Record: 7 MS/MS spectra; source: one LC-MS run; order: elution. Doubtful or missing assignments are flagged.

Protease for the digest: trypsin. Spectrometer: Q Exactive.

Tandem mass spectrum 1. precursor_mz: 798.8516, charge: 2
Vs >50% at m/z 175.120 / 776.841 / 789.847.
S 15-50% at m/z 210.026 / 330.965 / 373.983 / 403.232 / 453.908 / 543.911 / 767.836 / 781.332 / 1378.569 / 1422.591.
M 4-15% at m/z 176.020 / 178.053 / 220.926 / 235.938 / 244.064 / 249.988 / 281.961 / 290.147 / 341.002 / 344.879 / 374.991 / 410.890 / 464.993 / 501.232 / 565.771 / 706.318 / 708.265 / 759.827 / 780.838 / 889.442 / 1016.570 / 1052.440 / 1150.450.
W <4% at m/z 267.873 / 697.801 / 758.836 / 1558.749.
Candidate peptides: no peptide assigned
Precursor neutral mass: 1595.689 Da

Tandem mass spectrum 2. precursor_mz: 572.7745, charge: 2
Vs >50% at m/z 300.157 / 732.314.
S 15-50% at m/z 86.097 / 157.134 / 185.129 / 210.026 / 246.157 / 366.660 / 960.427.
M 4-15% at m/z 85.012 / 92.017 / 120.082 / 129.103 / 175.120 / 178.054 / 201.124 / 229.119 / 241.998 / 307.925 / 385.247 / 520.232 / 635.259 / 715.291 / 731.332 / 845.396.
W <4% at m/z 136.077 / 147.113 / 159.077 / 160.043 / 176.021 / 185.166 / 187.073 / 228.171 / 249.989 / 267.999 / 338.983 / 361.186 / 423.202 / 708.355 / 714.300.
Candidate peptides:
* ALDLPNC(+57.02)N(+0.98)AR [0.95]
Molecular formula: C46H77N15O17S
Monoisotopic mass: 1143.5343 Da
Precursor error: +0.2 ppm
Share of listed intensity explained: 80%
Precursor neutral mass: 1143.534 Da
Fragment assignments:
immonium L/I 86.10
a2+ 157.13
int. N(+0.98)A-CO 159.08
y1+ 175.12
b2+ 185.13
int. N(+0.98)A 187.07
int. LD-CO 201.12
int. LD 229.12
y2+ 246.16
b3+ 300.16
y3+ 361.19
y6++ 366.66
y7++ 423.20
y5+ 635.26
y6-NH3+ 715.29
y6+ 732.31
y7+ 845.40
y8+ 960.43

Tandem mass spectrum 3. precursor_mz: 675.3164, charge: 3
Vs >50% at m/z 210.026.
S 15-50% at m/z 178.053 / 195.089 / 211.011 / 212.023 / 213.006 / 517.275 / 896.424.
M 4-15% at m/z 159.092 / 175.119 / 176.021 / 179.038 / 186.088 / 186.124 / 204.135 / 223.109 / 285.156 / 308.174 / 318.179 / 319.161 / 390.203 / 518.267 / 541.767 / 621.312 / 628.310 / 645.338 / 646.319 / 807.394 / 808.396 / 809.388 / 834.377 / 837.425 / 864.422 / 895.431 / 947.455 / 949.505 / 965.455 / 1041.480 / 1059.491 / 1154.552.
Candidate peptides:
* IGQHNAWGTYSYQAQN(+0.98)GK [0.55]
* IGQHNAWGTYSYQAQNGK as its M+1 isotope [0.25]
* IGQHNAWGTYSYQ(+0.98)AQNGK [0.15]
Precursor neutral mass: 2022.927 Da
Fragment assignments for the leading candidate:
immonium W 159.09
y2-H2O+ 186.12
y2+ 204.14
y3+ 319.16
y5+ 518.27
b6+ 621.31
y6+ 646.32
b7+ 807.39
y7+ 809.39
b8+ 864.42
y8+ 896.42
b9-H2O+ 947.46
b9+ 965.46
y9-H2O+ 1041.48
y9+ 1059.49

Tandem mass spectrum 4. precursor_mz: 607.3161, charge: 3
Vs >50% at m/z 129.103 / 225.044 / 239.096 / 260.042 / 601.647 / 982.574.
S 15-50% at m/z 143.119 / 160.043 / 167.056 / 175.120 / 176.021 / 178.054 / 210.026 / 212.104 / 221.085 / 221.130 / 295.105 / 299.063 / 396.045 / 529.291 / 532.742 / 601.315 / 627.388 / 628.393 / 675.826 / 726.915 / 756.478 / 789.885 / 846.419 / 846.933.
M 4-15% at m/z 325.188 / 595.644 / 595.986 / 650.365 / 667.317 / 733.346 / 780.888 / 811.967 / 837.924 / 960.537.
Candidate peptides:
* KLLDQGQAGDNIGALIR with a calcium ion in place of two protons (+37.947 Da) (unlocalised) [0.35]
* KLLDQGQAGDNIGALLR and a calcium ion in place of two protons (+37.947 Da), position not fixed by the fragments [0.05]
* other [0.60]
The I/L forms fit the peaks equally well.
Precursor neutral mass: 1818.926 Da
Fragment assignments for the leading candidate:
y1+ 175.12
b10++ 532.74
prec-H2O+++ 601.32
prec-NH3+++ 601.65
y13-NH3++ 667.32
y13++ 675.83
y14++ 733.35
y7+ 756.48
y15-H2O++ 780.89
y15++ 789.89
y16-NH3++ 837.92
y16++ 846.42

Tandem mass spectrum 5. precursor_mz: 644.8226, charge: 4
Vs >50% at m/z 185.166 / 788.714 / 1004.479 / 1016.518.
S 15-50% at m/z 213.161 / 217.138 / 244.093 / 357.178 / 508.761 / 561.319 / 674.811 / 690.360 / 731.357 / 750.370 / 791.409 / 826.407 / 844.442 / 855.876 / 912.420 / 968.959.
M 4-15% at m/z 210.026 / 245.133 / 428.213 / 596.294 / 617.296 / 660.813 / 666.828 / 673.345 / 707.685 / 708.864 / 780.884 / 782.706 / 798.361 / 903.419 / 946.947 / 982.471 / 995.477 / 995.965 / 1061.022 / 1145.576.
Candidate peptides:
* VLDGAIALLDANAGVEPQTETVWR and a calcium ion in place of two protons (+37.947 Da), position not fixed by the fragments [0.40]
* other [0.60]
Precursor neutral mass: 2575.261 Da
Fragment assignments:
a2+ 185.17
b2+ 213.16
int. DGA 244.09
int. LDGA 357.18
y8++ 508.76
y4+ 561.32
y5+ 690.36
y6+ 791.41
y15++ 855.88
y16-H2O++ 903.42
y16++ 912.42
y17++ 968.96
y18-H2O++ 995.48
y18-NH3++ 995.97
y18++ 1004.48
y8+ 1016.52
y19++ 1061.02

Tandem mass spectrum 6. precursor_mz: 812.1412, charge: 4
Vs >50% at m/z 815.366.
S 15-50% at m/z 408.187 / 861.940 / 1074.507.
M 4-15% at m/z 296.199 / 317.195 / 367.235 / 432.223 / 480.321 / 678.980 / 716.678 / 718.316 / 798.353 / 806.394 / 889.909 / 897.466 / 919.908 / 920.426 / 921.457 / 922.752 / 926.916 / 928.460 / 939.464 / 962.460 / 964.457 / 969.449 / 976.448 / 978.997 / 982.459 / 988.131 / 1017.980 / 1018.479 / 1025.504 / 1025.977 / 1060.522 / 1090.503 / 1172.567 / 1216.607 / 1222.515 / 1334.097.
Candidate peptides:
* LGIPVVAIIDSNC(+57.02)DPDKIDFPIPGNDDAAR, carrying a calcium ion in place of two protons (+37.947 Da) at an undetermined site [0.40]
* other [0.60]
Precursor neutral mass: 3244.536 Da
Fragment assignments:
int. PVV 296.20
y3+ 317.20
int. GIPV 367.24
y8++ 408.19
y4+ 432.22
b5+ 480.32
y7+ 718.32
y8-NH3+ 798.35
y8+ 815.37
y16++ 889.91
y25+++ 922.75
y9+ 928.46
y27+++ 988.13
y10+ 1025.50
y11+ 1172.57
y24++ 1334.10

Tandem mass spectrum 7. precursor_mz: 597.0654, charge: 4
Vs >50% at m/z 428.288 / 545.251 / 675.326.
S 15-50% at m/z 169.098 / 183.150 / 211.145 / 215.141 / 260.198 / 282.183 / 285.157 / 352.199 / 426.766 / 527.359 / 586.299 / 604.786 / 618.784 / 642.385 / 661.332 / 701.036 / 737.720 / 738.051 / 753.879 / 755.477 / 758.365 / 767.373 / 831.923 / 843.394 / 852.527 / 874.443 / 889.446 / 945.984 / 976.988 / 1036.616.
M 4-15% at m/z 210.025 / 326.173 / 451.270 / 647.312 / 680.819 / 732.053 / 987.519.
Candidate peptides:
* GVQPLLDGVGDFLPSPLDVPAIK plus a calcium ion in place of two protons (+37.947 Da), site not determined [0.90]
Precursor neutral mass: 2384.232 Da
Fragment assignments:
y2+ 260.20
int. PAI 282.18
b3+ 285.16
int. PLD 326.17
y8++ 426.77
y4+ 428.29
y5+ 527.36
y6+ 642.39
y14++ 753.88
y7+ 755.48
y16++ 831.92
y8+ 852.53
y17++ 889.45
y18++ 945.98
y10+ 1036.62